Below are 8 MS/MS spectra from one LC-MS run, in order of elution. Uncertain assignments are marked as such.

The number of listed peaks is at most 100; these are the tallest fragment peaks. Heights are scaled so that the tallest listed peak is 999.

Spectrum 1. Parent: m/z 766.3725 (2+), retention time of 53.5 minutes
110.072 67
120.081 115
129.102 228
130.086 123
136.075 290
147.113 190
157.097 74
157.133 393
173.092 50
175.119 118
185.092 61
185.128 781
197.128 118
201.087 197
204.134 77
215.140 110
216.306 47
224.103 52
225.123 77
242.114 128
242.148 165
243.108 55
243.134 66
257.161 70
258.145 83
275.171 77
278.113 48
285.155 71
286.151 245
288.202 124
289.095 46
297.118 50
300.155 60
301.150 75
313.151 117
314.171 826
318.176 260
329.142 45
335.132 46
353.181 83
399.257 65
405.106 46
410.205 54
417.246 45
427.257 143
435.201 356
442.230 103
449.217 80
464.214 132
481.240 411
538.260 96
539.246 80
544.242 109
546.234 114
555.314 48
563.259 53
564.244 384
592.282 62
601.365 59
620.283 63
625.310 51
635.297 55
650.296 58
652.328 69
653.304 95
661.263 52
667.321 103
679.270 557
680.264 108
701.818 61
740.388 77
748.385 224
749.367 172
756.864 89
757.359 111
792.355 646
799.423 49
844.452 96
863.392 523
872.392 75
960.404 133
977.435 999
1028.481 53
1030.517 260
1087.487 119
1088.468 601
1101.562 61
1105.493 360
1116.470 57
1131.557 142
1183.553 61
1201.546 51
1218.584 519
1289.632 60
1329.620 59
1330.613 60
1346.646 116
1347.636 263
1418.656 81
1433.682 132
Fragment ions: none
Sequence: unassigned
Observed mass: 1530.730 Da

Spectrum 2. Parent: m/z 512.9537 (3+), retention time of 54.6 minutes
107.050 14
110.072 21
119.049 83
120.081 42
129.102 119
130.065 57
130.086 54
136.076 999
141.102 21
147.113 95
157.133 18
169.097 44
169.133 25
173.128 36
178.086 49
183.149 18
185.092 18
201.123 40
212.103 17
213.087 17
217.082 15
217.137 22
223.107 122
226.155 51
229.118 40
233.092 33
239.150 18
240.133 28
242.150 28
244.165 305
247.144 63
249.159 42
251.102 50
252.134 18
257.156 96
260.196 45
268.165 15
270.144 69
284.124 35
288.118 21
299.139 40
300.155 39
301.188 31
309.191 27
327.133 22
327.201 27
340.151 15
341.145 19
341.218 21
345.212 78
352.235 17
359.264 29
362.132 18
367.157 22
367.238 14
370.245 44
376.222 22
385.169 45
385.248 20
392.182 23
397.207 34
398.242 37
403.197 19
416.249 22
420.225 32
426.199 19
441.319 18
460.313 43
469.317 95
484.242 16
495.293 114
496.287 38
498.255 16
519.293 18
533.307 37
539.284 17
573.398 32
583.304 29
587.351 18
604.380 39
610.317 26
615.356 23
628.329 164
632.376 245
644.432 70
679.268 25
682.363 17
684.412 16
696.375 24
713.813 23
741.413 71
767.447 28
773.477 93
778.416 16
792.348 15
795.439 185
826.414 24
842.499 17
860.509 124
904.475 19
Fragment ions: 147.113: y1 +K; 244.165: y2 +P; 345.212: y3 +T; 416.249: y4 +A; 628.329: y6 +DP; 741.413: y7 +I; 904.475: y8 +Y; 370.245: b3 +KQI; 469.317: b4 +V; 632.376: b5 +Y; 795.439: b6 +Y; 129.102: y1-18; 130.086: y1-17; 327.201: y3-18; 398.242: y4-18; 495.293: y5-18; 610.317: y6-18; 239.150: b2-18; 240.133: b2-17; 120.081: b2-18(2+); 352.235: b3-18; 226.155: b4-18(2+); 778.416: b6-17; 441.319: a4; 604.380: a5; 767.447: a6; 141.102: internal PA-28; 169.097: internal PA; 185.092: internal DP-28; 201.123: internal ID-28; 213.087: internal DP; 229.118: internal ID; 242.150: internal QI; 252.134: internal PAT-18; 270.144: internal PAT; 284.124: internal DPA; 299.139: internal YY-28; 327.133: internal YY; 341.218: internal QIV; 376.222: internal IVY; 385.169: internal DPAT; 392.182: internal YID; 397.207: internal IDPA; 426.199: internal VYY; 539.284: internal IVYY; 136.076: immonium Y
Sequence: KQIVYYIDPATPK isolated at M+1 [99%]
Formula: C73H114N16O20
Bonds covered: 9 of 12
Observed mass: 1535.839 Da (M+1 peak)

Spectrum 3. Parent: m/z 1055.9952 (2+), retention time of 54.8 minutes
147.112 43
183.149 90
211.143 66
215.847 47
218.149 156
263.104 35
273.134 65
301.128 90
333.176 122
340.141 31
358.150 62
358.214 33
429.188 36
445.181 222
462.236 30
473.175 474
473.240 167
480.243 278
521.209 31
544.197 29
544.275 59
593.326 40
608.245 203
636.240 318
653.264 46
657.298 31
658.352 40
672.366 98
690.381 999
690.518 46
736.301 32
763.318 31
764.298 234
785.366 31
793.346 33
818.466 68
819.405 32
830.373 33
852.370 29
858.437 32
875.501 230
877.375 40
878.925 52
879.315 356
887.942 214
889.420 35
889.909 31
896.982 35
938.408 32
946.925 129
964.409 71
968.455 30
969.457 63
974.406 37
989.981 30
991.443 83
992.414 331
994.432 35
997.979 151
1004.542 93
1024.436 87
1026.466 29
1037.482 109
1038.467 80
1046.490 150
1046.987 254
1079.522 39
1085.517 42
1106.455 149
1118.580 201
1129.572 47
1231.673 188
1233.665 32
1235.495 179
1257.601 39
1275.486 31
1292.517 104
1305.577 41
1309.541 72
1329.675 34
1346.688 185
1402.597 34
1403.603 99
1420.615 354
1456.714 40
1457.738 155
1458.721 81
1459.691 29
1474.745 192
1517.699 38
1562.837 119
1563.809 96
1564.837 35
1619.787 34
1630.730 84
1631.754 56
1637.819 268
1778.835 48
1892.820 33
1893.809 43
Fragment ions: 147.112: y1 +K; 218.149: y2 +A; 333.176: y3 +D; 480.243: y4 +F; 593.326: y5 +I; 690.381: y6 +P; 818.466: y7 +K; 875.501: y8 +G; 1004.542: y9 +E; 1118.580: y10 +N; 1231.673: y11 +I; 1346.688: y12 +D; 1474.745: y13 +Q; 1637.819: y14 +Y; 819.405: y14(2+); 887.942: y15(2+) +H; 969.457: y16(2+) +Y; 997.979: y17(2+) +G; 473.175: b4; 636.240: b5 +Y; 764.298: b6 +Q; 879.315: b7 +D; 992.414: b8 +I; 1106.455: b9 +N; 1235.495: b10 +E; 1292.517: b11 +G; 1420.615: b12 +K; 1630.730: b14 +PI; 889.420: b15(2+) +F; 1892.820: b16 +D; 946.925: b16(2+); 462.236: y4-18; 672.366: y6-18; 1329.675: y12-17; 1456.714: y13-18; 1457.738: y13-17; 1619.787: y14-18; 878.925: y15-18(2+); 974.406: b8-18; 1275.486: b11-17; 1402.597: b12-18; 1403.603: b12-17; 938.408: b16-17(2+); 445.181: a4; 608.245: a5; 736.301: a6; 964.409: a8; 1046.490: parent-18(2+); 1046.987: parent-17(2+); 183.149: internal PI-28; 211.143: internal PI; 263.104: internal FD; 273.134: internal YH-28; 301.128: internal YH; 358.150: internal GYH; 358.214: internal PIF; 429.188: internal HYQ; 473.240: internal PIFD; 544.275: internal PIFDA; 1893.809: b16 13C
Sequence: DGYHYQDINEGKPIFDAK isolated at M+1 [99%]
Formula: C95H136N24O31
Bonds covered: 17 of 17
Observed mass: 2109.976 Da (M+1 peak)

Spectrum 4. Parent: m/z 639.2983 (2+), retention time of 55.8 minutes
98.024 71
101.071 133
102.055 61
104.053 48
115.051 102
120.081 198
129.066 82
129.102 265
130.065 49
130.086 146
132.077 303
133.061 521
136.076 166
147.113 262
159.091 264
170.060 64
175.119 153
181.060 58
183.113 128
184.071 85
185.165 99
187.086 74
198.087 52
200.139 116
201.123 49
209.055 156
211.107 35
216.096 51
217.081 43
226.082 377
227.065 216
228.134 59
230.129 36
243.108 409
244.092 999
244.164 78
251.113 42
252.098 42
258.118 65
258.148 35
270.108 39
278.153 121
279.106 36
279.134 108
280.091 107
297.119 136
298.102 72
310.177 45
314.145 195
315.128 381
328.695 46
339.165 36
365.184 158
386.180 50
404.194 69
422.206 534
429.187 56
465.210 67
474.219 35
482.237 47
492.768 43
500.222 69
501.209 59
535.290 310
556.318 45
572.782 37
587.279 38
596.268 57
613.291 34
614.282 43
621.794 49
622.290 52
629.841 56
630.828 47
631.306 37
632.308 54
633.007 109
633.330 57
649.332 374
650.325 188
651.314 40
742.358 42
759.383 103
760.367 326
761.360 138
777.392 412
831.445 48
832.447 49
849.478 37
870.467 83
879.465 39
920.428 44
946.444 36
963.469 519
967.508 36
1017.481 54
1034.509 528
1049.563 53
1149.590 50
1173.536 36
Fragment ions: 147.113: y1 +K; 278.153: y2 +M; 365.184: y3 +S; 422.206: y4 +G; 535.290: y5 +I; 649.332: y6 +N; 777.392: y7 +Q; 963.469: y8 +W; 482.237: y8(2+); 1034.509: y9 +A; 244.092: b2 +N[Deamidated]Q; 315.128: b3 +A; 501.209: b4 +W; 129.102: y1-18; 130.086: y1-17; 404.194: y4-18; 632.308: y6-17; 759.383: y7-18; 760.367: y7-17; 946.444: y8-17; 1017.481: y9-17; 572.782: y10-18(2+); 226.082: b2-18; 227.065: b2-17; 297.119: b3-18; 298.102: b3-17; 216.096: a2; 200.139: internal NI-28; 228.134: internal NI; 243.108: internal QN; 386.180: internal QAW; 429.187: internal WQN; 500.222: internal AWQN; 101.071: immonium Q; 104.053: immonium M; 159.091: immonium W
Sequence: N[Deamidated]QAWQNIGSMK [95%]
Formula: C54H84N16O18S
Bonds covered: 9 of 10
Observed mass: 1276.582 Da

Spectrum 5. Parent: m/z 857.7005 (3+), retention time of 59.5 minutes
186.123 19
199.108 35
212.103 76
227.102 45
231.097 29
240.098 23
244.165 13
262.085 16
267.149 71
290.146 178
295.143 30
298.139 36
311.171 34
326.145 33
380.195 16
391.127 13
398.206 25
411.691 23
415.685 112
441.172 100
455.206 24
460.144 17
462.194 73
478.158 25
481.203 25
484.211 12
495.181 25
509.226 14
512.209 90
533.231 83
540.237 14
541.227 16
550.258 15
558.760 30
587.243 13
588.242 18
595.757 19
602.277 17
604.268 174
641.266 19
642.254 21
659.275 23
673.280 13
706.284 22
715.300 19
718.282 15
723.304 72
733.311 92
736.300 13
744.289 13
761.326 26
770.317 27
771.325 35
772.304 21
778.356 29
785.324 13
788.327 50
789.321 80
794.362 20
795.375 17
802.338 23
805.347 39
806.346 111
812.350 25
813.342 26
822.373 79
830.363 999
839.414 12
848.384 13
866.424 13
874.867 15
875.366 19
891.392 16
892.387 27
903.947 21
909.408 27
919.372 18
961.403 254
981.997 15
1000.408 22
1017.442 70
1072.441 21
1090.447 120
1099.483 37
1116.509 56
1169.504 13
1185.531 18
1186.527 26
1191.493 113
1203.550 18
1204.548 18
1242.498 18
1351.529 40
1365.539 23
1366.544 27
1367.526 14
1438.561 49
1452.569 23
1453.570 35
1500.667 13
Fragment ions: 290.146: y2 +DR; 462.194: y4 +GD; 533.231: y5 +A; 604.268: y6 +A; 733.311: y7 +E; 830.363: y8 +P; 415.685: y8(2+); 961.403: y9 +M; 481.203: y9(2+); 1090.447: y10 +E; 1191.493: y11 +T; 1351.529: y12 +C[Carbamidomethyl]; 1438.561: y13 +S; 295.143: b2 +FF; 806.346: b7; 587.243: y6-17; 715.300: y7-18; 812.350: y8-18; 813.342: y8-17; 1072.441: y10-18; 602.277: b5-18; 718.282: b6-17; 789.321: b7-17; 267.149: a2; 778.356: a7; 199.108: internal PE-28; 212.103: internal PN; 227.102: internal PE; 231.097: internal TE; 262.085: internal C[Carbamidomethyl]T; 298.139: internal PEA; 326.145: internal PNN; 391.127: internal C[Carbamidomethyl]TE; 398.206: internal AP[Oxidation]NV; 441.172: internal PNND; 478.158: internal SC[Carbamidomethyl]TE; 512.209: internal PNNDA; 541.227: internal PEAAGD; 588.242: y6-17 13C
Sequence: FFPNNDAP[Oxidation]NVSC[Carbamidomethyl]TEMPEAAGDDR isolated at M+1 [85%] or FFPNNDAPNVSC[Carbamidomethyl]TEM[Oxidation]PEAAGDDR isolated at M+1 [5%]
The fragments leave the site open.
Formula: C106H156N30O41S2
Bonds covered: 13 of 22
Observed mass: 2570.080 Da (M+1 peak)

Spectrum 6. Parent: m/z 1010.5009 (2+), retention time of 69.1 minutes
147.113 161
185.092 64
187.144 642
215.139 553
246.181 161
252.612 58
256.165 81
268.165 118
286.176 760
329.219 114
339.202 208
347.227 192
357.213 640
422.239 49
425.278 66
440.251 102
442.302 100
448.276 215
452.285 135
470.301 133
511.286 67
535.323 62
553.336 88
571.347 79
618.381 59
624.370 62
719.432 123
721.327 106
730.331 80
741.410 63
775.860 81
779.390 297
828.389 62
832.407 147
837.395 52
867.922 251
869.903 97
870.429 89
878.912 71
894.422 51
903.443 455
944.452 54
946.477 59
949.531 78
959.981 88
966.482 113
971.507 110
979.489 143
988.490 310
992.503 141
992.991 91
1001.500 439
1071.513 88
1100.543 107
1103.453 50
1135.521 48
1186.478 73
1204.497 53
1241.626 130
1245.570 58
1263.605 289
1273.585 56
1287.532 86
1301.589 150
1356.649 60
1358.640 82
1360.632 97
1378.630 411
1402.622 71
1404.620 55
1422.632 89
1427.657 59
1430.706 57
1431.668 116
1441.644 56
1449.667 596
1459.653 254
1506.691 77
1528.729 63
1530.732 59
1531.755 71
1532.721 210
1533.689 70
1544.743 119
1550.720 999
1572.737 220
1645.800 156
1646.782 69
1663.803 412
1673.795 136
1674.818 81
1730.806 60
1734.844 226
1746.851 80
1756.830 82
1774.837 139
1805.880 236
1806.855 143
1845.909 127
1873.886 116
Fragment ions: 147.113: y1 +K; 246.181: y2 +V; 347.227: y3 +T; 448.276: y4 +T; 618.381: y6 +GL; 719.432: y7 +T; 949.531: y9 +TE; 1241.626: y11 +YE; 1378.630: y12 +D[Cation:Na]; 1449.667: y13 +A; 1550.720: y14 +T; 775.860: y14(2+); 1663.803: y15 +L; 832.407: y15(2+); 1734.844: y16 +A; 867.922: y16(2+); 1805.880: y17 +A; 903.443: y17(2+); 959.981: y18(2+) +L; 215.139: b2 +TL; 286.176: b3 +A; 357.213: b4 +A; 470.301: b5 +L; 571.347: b6 +T; 779.390: b8 +AD[Cation:Na]; 1301.589: b12; 1402.622: b13 +T; 1459.653: b14 +G; 1572.737: b15 +L; 1673.795: b16 +T; 1774.837: b17 +T; 1873.886: b18 +V; 329.219: y3-18; 1360.632: y12-18; 1431.668: y13-18; 1532.721: y14-18; 1533.689: y14-17; 1645.800: y15-18; 1646.782: y15-17; 268.165: b3-18; 339.202: b4-18; 452.285: b5-18; 553.336: b6-18; 624.370: b7-18; 1441.644: b14-18; 1756.830: b17-18; 187.144: a2; 442.302: a5; 1273.585: a12; 1544.743: a15; 1845.909: a18; 1001.500: parent-18(2+); 256.165: internal LAA
Sequence: TLAALTADYETETGLTTVK and a sodium ion in place of a proton (+21.982 Da), position not fixed by the fragments [90%]
Observed mass: 2018.987 Da

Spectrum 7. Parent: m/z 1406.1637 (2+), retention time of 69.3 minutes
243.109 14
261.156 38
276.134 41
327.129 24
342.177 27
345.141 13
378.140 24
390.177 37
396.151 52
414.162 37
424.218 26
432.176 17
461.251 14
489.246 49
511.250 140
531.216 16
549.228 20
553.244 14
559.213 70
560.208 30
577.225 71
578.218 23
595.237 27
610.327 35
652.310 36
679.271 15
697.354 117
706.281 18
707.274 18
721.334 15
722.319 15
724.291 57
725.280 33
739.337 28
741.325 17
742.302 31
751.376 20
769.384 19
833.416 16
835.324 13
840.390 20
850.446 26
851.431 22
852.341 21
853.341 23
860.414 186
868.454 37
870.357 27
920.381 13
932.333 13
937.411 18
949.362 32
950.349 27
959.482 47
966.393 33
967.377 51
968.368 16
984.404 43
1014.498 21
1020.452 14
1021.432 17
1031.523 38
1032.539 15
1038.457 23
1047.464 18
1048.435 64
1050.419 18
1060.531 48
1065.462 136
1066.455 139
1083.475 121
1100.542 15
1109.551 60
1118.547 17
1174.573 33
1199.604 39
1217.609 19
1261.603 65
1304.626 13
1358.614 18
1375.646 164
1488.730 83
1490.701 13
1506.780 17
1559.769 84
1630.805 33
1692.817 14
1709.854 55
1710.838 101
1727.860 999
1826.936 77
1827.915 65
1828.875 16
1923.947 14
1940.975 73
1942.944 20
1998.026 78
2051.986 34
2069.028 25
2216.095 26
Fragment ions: 261.156: y2 +NK; 424.218: y3 +Y; 511.250: y4 +S; 697.354: y6 +SV; 860.414: y7 +Y; 959.482: y8 +V; 1060.531: y9 +T; 1174.573: y10 +N; 1261.603: y11 +S; 1375.646: y12 +N; 1488.730: y13 +I; 1559.769: y14 +A; 1630.805: y15 +A; 1727.860: y16 +P; 1826.936: y17 +V; 1940.975: y18 +N; 2069.028: y19 +Q; 2216.095: y20 +F; 345.141: b3 +ENT; 432.176: b4 +S; 595.237: b5 +Y; 742.302: b6 +F; 870.357: b7 +Q; 984.404: b8 +N; 1083.475: b9 +V; 1358.614: y12-17; 1709.854: y16-18; 1710.838: y16-17; 1923.947: y18-17; 2051.986: y19-17; 327.129: b3-18; 414.162: b4-18; 577.225: b5-18; 724.291: b6-18; 725.280: b6-17; 853.341: b7-17; 966.393: b8-18; 967.377: b8-17; 1065.462: b9-18; 1066.455: b9-17; 243.109: internal QN; 276.134: internal FQ; 342.177: internal QNV; 390.177: internal FQN; 489.246: internal FQNV; 553.244: internal YFQN
Sequence: ENTSYFQNVPAAINSNTVYSVSYNK isolated at M+1 [99%]
Formula: C124H184N32O43
Bonds covered: 20 of 24
Observed mass: 2810.313 Da (M+1 peak)

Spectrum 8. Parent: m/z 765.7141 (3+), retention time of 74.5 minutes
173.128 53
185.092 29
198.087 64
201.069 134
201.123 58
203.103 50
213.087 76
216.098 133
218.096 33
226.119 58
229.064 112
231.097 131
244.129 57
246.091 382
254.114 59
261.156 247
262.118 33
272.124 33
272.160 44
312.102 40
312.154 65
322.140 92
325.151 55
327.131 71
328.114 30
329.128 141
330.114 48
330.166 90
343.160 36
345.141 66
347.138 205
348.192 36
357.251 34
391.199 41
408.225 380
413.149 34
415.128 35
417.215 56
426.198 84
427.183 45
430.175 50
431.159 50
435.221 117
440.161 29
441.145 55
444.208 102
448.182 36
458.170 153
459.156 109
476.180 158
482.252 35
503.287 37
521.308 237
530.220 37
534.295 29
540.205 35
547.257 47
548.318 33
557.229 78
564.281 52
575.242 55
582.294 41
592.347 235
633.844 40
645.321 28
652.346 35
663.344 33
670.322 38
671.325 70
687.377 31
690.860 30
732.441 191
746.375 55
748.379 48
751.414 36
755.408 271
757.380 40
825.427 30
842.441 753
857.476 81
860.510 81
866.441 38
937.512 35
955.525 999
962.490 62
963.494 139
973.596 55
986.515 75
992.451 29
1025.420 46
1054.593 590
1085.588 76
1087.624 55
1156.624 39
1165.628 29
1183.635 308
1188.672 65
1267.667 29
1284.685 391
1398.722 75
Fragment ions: 357.251: y3 +PIK; 857.476: y8; 986.515: y9 +E; 1085.588: y10 +V; 1156.624: y11 +A; 1025.420: b9; 534.295: y10-18(2+)
Sequence: M[Oxidation]YATIEDANLAVEGIENSPIK isolated at M+1 [45%]
Observed mass: 2294.120 Da (M+1 peak)

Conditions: Organism: Segatella baroniae B14. Experimental condition: strain: B14; material: cells; medium: M2-B. Proteolytic enzyme: trypsin. The peptide ions were fragmented by HCD; the mass spectrometer was Q Exactive HF.